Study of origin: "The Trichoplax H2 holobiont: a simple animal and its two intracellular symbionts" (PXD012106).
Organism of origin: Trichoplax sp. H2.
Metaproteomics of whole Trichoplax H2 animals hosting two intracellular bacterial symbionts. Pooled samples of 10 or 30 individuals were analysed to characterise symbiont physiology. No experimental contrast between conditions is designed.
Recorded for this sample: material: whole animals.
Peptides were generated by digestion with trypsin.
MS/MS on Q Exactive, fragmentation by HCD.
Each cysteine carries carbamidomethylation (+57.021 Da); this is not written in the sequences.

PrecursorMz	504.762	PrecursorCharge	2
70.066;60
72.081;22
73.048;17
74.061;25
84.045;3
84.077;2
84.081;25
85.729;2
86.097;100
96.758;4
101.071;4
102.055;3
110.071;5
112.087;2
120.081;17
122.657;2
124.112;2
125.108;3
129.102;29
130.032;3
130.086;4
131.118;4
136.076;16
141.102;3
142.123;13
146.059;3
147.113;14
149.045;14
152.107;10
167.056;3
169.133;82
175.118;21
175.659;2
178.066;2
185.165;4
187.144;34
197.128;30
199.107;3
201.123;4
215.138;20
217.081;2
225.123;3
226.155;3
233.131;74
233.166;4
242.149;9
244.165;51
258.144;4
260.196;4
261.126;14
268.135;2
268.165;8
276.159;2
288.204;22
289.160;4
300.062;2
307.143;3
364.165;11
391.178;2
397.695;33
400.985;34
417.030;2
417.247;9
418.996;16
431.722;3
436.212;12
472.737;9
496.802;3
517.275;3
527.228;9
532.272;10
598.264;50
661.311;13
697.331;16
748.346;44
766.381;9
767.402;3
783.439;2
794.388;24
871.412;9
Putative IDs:
#1 LTPVAYGCK [secure, 99%]
Modifications: only the fixed ones | Elemental formula: C45H73N11O13S | Backbone bonds with an ion: 7 of 8 | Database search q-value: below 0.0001
Assigned peaks: 86.097: imm L/I, 70.066: imm P, 598.264: y5, 187.144: a2, 397.695: y7 2+, 197.128: b2-H2O, 129.102: y1-H2O, 74.061: imm T, 84.081: imm K-NH3, 794.388: y7, 72.081: imm V, 215.138: b2, 136.076: imm Y, 697.331: y6, 147.113: y1, 364.165: y3, 527.228: y4, 268.165: PVA internal, 130.086: y1-NH3, 307.143: y2
Likely co-fragmented peptide: M[+15.9949]LSEDELR, 2+, precursor 504.74. Ions: 175.118: y1, 261.126: b2, 288.204: y2, 417.247: y3, 532.272: y4, 661.311: y5, 748.346: y6